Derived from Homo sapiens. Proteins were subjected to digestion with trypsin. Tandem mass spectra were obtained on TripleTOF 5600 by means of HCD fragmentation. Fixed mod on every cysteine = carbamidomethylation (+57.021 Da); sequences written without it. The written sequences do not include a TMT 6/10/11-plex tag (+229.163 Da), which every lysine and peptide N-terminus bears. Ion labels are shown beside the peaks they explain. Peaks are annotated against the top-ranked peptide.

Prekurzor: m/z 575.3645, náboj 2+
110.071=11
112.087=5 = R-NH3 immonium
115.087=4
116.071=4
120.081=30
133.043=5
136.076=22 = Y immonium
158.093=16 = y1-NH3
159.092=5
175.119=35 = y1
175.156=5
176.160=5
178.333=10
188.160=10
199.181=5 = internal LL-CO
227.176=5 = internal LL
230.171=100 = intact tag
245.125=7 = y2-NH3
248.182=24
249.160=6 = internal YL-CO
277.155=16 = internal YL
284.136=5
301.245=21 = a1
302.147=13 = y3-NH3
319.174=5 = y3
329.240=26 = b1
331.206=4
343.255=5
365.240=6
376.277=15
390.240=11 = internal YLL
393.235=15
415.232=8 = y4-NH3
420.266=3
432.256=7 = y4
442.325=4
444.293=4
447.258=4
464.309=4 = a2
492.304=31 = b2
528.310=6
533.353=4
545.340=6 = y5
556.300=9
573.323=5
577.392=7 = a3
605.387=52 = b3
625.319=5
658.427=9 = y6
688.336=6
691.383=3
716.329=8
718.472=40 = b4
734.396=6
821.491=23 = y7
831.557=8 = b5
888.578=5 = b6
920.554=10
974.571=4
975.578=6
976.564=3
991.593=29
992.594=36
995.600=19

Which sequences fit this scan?
VYLLIGSR
Conf.: very high

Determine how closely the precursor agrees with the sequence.
Since the calculated m/z is 575.3633, the error works out to +2.1 ppm.

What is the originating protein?
Olfactomedin-like protein 1 (OLFML1, Q6UWY5), residues 175 to 182.